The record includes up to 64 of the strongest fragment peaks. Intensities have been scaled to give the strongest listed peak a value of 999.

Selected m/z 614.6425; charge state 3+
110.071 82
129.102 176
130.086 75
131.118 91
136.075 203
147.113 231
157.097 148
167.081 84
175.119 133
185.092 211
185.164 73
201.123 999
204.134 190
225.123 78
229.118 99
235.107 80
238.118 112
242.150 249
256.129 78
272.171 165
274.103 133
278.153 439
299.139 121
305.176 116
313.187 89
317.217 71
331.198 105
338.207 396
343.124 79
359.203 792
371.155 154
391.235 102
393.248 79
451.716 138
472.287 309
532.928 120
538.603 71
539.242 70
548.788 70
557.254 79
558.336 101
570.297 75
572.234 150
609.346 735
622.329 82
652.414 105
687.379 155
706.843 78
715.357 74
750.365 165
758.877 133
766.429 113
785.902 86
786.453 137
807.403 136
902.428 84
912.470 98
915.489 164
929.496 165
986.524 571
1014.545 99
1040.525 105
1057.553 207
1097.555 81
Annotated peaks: 175.119 -> y1, 359.203 -> y3, 472.287 -> y4, 609.346 -> y5, 305.176 -> y5++, 766.429 -> y6, 929.496 -> y7, 1057.553 -> y8, 622.329 -> y10++, 715.357 -> y12++, 758.877 -> y13++, 807.403 -> y14++, 538.603 -> y14+++, 229.118 -> b2, 912.470 -> y7-NH3, 1040.525 -> y8-NH3, 570.297 -> y9-NH3++, 706.843 -> y12-NH3++, 750.365 -> y13-NH3++, 201.123 -> a2, 157.097 -> internal-PS-CO, 167.081 -> internal-PS-H2O, 185.092 -> internal-PS, 238.118 -> internal-PSA-H2O, 256.129 -> internal-PSA, 274.103 -> internal-SAD, 371.155 -> internal-PSAD, 557.254 -> internal-PSADSV, 110.071 -> immonium H, 136.075 -> immonium Y
Candidates, best first:
1. DLPSADSVQYR(cit)HLPSR (confidence 0.99)
Mods: citrullination on R11
Molecular formula: C79H124N24O27
Calculated monoisotopic mass: 1840.9068 Da
Precursor error: -0.6 ppm
Organism: Homo sapiens
Neutral mass: 1840.906 Da

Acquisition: Organism: Homo sapiens. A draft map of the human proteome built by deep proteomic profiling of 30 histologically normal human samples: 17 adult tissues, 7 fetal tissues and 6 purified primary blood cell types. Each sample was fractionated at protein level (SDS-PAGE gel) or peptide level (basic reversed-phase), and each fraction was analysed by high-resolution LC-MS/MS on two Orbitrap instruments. The proteins were cleaved with trypsin. The technique used to fragment the peptides was HCD.